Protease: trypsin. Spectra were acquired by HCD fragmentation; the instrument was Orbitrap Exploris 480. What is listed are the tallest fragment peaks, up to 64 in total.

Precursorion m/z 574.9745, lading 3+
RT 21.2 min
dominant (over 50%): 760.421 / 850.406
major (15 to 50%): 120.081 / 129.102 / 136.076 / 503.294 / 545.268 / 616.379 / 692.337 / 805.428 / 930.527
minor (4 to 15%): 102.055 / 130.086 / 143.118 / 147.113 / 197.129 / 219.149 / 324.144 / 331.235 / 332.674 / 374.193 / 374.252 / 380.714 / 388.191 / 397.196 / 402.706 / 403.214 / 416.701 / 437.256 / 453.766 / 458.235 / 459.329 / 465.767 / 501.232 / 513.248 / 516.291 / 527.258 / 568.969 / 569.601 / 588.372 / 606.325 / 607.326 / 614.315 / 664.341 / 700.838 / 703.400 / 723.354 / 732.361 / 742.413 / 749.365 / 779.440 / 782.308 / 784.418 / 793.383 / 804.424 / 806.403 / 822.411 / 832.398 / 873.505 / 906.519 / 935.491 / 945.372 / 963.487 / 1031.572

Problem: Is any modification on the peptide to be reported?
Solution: None to report.

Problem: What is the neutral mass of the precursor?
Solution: Take the m/z, subtract 1.00728, multiply what remains by 3, and you get 1721.902 Da.

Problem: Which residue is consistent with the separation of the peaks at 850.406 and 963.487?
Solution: The difference is 113.081, which corresponds to leucine or isoleucine (L/I), residue mass 113.084.

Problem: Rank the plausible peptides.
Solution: SRVDSFTGIGDEKALK
ID confidence: 99%

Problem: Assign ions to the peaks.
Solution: y7 (760.42), b8 (850.41), b6 (692.34), imm F (120.08), y9 (930.53), b5 (545.27), y1-H2O (129.10), y1 (147.11), y7^2 (380.71), y9^2 (465.77), b7 (793.38), b8-H2O^2 (416.70), y8 (873.51), y6 (703.40), y5 (588.37), a6 (664.34), b7-H2O^2 (388.19), b4 (458.24), y10 (1031.57), y8^2 (437.26), b9 (963.49), b14^2 (732.36), y3 (331.24), p-H2O^3 (568.97), b8-H2O (832.40), y1-NH3 (130.09), a9 (935.49), y4 (459.33), b7^2 (397.20), y10^2 (516.29), y7-H2O (742.41), a8 (822.41), b5-H2O (527.26), b14-H2O^2 (723.35), imm E (102.06)
Looks chimeric with: WHEAEEYYIEKAR [z=3] - b2 (324.14), y3 (374.25), y4 (503.29), y5 (616.38), y6 (779.44), b6 (782.31), b7 (945.37)